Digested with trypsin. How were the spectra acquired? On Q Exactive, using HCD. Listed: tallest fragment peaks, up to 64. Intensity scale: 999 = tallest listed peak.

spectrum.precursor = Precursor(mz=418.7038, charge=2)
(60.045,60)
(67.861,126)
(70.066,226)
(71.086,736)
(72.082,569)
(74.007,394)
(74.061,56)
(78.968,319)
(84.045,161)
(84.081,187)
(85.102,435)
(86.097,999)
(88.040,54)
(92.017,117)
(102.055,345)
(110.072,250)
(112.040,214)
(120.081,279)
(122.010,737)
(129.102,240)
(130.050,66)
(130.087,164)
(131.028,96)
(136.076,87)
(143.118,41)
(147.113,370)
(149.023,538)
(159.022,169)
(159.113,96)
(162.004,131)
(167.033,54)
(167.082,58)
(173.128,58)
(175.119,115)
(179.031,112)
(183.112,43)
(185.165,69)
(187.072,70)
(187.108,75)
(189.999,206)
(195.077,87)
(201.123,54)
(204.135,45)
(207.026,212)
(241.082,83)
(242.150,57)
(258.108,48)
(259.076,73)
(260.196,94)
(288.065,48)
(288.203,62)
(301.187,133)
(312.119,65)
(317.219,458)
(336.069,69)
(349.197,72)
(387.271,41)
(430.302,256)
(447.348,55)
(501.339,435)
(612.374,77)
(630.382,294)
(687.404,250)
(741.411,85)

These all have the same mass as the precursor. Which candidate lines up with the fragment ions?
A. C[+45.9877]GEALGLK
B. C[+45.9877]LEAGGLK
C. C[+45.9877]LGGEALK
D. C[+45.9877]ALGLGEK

It is A, C[+45.9877]GEALGLK.

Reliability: 0.99
Peak assignments: 84.05 (E-18 immonium); 84.08 (K-17 immonium); 86.10 (L/I immonium); 102.06 (E immonium); 122.01 (a1); 129.10 (y1-18); 130.09 (y1-17); 147.11 (y1); 179.03 (a2); 207.03 (b2); 242.15 (int(ALG)); 258.11 (int(GEA)); 260.20 (y2); 317.22 (y3); 336.07 (b3); 430.30 (y4); 501.34 (y5); 612.37 (y6-18); 630.38 (y6); 687.40 (y7)